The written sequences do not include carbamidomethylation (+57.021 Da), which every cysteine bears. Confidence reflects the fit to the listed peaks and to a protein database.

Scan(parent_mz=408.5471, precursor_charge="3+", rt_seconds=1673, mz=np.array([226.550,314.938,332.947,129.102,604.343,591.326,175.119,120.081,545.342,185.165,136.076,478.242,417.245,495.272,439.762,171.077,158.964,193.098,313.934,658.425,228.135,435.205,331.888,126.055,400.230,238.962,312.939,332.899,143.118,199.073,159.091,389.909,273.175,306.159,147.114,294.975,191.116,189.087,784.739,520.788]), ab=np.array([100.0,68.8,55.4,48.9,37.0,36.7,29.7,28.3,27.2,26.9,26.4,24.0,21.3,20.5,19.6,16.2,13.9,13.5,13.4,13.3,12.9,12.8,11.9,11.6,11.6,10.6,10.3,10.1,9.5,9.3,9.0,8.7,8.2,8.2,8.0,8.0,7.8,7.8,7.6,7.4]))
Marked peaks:
136.076 immonium Y
175.119 y1
189.087 a2
199.073 b2-18
273.175 y4^2
417.245 y3
439.762 y7^2
495.272 y8-18^2
545.342 y4
658.425 y5
Match: ESEGYIKLER
Conf.: 99%
Alternative assignments: -
PTMs: none | Formula: C53H86N14O19 | Matched intensity: 22% | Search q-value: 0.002 | Source protein: Fatty acid synthase subunit alpha (FOMPIDRAFT_96274, S8EEG1) | Observed mass: 1222.619 Da | Order taken from the database: E1-E3, G4-Y5, L8-E9

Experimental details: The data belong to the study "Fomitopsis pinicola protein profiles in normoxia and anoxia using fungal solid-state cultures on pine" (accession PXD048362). The sample material stems from Fomitopsis pinicola. Protein digestion was performed with trypsin. Data were collected on Orbitrap Exploris 480.